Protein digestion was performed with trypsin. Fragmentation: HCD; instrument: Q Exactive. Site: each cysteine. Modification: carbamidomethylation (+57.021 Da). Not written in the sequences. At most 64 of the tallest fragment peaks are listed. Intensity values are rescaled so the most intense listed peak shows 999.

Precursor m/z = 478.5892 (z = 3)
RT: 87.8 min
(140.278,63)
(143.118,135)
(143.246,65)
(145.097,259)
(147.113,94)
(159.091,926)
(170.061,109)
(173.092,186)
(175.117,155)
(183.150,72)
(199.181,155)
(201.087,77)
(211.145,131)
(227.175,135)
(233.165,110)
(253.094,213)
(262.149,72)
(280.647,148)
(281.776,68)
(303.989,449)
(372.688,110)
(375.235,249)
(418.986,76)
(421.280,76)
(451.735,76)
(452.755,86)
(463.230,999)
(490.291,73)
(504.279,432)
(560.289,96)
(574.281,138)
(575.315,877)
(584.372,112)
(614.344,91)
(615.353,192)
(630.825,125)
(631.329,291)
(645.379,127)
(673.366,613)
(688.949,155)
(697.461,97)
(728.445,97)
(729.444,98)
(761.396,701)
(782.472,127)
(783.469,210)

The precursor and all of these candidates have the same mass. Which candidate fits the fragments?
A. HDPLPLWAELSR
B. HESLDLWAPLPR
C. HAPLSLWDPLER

Answer: A (HDPLPLWAELSR).

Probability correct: 0.99
Assignments: 159.09: imm W; 173.09: int. AE-CO; 175.12: y1; 183.15: int. PL-CO; 201.09: int. AE; 211.15: int. PL; 253.09: b2; 262.15: y2; 280.65: b5^2; 372.69: y6-NH3^2; 375.24: y3; 421.28: int. PLPL; 463.23: b4; 504.28: y4; 560.29: b5; 575.32: y5; 673.37: b6; 761.40: y6